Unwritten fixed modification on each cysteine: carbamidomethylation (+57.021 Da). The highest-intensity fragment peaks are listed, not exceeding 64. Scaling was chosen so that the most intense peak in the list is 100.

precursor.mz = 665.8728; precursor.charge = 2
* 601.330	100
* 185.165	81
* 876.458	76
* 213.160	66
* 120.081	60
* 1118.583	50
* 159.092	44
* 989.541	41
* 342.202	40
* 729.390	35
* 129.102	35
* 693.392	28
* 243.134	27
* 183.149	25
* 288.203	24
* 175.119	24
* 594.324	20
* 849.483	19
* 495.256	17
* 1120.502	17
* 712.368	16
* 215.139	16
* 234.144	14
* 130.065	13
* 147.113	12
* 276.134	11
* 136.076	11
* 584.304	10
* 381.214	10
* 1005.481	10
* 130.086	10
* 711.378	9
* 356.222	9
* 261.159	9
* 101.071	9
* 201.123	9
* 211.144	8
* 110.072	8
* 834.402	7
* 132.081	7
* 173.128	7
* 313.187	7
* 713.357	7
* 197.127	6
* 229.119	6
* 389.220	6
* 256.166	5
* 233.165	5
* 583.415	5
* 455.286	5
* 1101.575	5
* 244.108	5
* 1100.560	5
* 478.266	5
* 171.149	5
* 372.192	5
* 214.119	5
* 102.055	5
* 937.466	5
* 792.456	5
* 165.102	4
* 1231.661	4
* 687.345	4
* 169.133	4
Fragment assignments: y5 (601.33), a2 (185.17), y7 (876.46), b2 (213.16), F immonium (120.08), y9 (1118.58), y8 (989.54), b3 (342.20), y6 (729.39), int. LE (243.13), y2 (288.20), y1 (175.12), y6-NH3 (712.37), int. LE-CO (215.14), int. FQ (276.13), y5-NH3 (584.30), y6-H2O (711.38), int. LF (261.16), Q immonium (101.07), int. LFQ (389.22), int. LF-CO (233.17), b4 (455.29), E immonium (102.06), y10 (1231.66)
Interpretation: VLELFQPSELR
Probability: 99%
Other contenders: none
Modifications: none | Explained intensity: 63% | Cleavages seen: 8 of 10 | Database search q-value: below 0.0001 | Source protein: Probable E3 ubiquitin-protein ligase HERC3 (HERC3, Q15034) | Location: 921-931 | Protein's organism: Homo sapiens | Neutral mass: 1329.731 Da | Order not shown by the fragments: P7-E9

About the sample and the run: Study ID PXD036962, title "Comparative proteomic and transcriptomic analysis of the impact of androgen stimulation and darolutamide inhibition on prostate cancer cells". Organism(s): Homo sapiens. Conditions of this sample: strain: VCaP; material: prostate cancer cell line. The peptides come from proteins digested with trypsin. Instrument: Q Exactive Plus, HCD.